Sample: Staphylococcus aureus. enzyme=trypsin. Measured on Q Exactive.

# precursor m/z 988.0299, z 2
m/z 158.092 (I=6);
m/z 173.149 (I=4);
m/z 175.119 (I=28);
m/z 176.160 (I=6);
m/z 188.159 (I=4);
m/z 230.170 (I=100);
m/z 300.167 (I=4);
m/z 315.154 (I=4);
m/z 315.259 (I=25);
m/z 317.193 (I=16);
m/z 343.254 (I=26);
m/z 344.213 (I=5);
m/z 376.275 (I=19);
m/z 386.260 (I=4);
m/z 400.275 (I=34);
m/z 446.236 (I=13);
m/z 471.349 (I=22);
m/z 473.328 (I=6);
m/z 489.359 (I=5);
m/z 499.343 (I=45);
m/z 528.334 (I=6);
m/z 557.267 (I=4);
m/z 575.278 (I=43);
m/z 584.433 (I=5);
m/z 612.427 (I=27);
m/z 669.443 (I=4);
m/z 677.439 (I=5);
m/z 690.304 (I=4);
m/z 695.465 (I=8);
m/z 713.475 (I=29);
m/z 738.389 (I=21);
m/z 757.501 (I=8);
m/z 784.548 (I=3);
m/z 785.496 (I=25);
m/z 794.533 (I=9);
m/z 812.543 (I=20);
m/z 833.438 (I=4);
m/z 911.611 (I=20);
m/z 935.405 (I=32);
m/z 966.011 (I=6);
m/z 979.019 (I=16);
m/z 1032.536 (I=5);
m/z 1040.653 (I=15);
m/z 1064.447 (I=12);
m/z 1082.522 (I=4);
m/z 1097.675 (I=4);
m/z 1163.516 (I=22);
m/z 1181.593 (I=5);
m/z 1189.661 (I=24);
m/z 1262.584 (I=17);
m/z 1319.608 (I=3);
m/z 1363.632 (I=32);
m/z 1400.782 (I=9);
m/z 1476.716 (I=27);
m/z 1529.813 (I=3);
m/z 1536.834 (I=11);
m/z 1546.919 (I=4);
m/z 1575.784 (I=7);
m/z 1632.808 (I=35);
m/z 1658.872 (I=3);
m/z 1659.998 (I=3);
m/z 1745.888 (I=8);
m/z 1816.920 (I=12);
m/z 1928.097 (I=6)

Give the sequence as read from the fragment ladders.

Precursor m/z = 988.0299, charge = 2+, neutral mass = 1974.045 Da.

y ions: C-terminus first, starting mass water plus a proton (19.018):
y1 175.119: +156.101 = R
y3 317.193: +142.074 = perhaps A + A
y4 446.236: +129.043 = E
y5 575.278: +129.042 = E
y6 690.304: +115.026 = D
y? 935.405: +245.101 = a gap consistent with M + N
y? 1064.447: +129.042 = E
y? 1163.516: +99.069 = V
y? 1262.584: +99.068 = V
y? 1363.632: +101.048 = T
y? 1476.716: +113.084 = L/I
y? 1575.784: +99.068 = V
y? 1632.808: +57.024 = G
Beyond the last y ion, up to the whole peptide (MH+): 342.24 = L/I with the terminal +229.16

We read the b series from the N-terminus, starting from a proton (1.007):
b1 343.254: +342.247 = L/I with the terminal +229.16
b2 400.275: +57.021 = G
b3 499.343: +99.068 = V
b4 612.427: +113.084 = L/I
b5 713.475: +101.048 = T
b6 812.543: +99.068 = V
b7 911.611: +99.068 = V
b8 1040.653: +129.042 = E
b9 1097.675: +57.022 = G
b? 1400.782: +303.107 = a stretch of undetermined residues
b? 1529.813: +129.031 = E
b? 1658.872: +129.059 = E
End of the b ladder to MH+ - H2O: 298.17 = a stretch of undetermined residues

Given the precursor mass, the b ion at 1097.675 and the y ion at 690.304 break bonds that are 188.08 apart: a gap consistent with G + M, or S + T

The steps fix (+229.16)-LGVLTVVEG(188.08 Da)DEE(142.074 Da)R, where a mass stands for residues that they leave open. Leu and Ile weigh the same, so both are written L.

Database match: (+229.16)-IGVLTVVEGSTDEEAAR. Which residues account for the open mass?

ST accounts for the 188.08 gap (calc. 188.080).
AA accounts for the 142.074 gap (calc. 142.074).
Calculated mass 1974.047 Da; observed 1974.045 Da.

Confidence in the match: 99%
Annotated peaks: 158.092 y1-NH3, 175.119 y1, 230.170 intact tag, 300.167 y3-NH3, 315.259 a1, 317.193 y3, 343.254 b1, 400.275 b2, 446.236 y4, 471.349 a3, 499.343 b3, 557.267 y5-H2O, 575.278 y5, 584.433 a4, 612.427 b4, 690.304 y6, 695.465 b5-H2O, 713.475 b5, 784.548 a6, 794.533 b6-H2O, 812.543 b6, 911.611 b7, 935.405 y9, 979.019 parent-H2O^2+, 1040.653 b8, 1064.447 y10, 1097.675 b9, 1163.516 y11, 1262.584 y12, 1363.632 y13, 1400.782 b12, 1476.716 y14, 1529.813 b13, 1575.784 y15, 1632.808 y16, 1658.872 b14